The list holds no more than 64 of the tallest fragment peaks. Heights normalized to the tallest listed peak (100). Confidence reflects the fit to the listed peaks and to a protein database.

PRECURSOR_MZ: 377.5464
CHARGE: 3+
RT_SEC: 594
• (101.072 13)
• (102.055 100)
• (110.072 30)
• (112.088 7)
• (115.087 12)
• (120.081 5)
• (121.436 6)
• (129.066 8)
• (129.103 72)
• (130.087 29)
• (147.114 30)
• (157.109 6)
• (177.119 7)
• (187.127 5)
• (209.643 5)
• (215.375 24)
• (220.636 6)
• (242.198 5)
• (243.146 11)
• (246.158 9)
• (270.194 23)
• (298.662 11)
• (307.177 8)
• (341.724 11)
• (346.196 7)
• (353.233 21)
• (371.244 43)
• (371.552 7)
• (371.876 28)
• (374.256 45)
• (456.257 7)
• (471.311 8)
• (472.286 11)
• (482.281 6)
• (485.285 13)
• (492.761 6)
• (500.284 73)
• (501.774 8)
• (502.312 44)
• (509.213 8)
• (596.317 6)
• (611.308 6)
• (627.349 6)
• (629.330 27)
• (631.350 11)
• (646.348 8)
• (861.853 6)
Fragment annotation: 147.114 = y1 +K | 374.256 = y3 +AR | 502.312 = y4 +Q | 631.350 = y5 +E | 270.194 = b2 +RI | 371.244 = b3 +T | 500.284 = b4 +E | 629.330 = b5 +E | 492.761 = b8++ +QAR | 129.103 = y1-H2O | 130.087 = y1-NH3 | 485.285 = y4-NH3 | 243.146 = y4-NH3++ | 307.177 = y5-H2O++ | 353.233 = b3-H2O | 177.119 = b3-H2O++ | 482.281 = b4-H2O | 611.308 = b5-H2O | 242.198 = a2 | 371.552 = p-H2O+++ | 371.876 = p-NH3+++ | 101.072 = Q immonium | 102.055 = E immonium | 112.088 = R-NH3 immonium
Assignment: RITEEQARK [45%] or RLTEEQARK [45%]

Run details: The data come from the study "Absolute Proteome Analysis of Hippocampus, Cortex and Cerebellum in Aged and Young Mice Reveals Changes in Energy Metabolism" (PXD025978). The sample was sourced from Mus musculus. Sample details: strain: C57BL/10J; extract: SDS lysate, MED FASP LysC and trypsin digest. The sample was digested using trypsin. The measurements used Q Exactive HF as the mass spectrometer and HCD for fragmentation.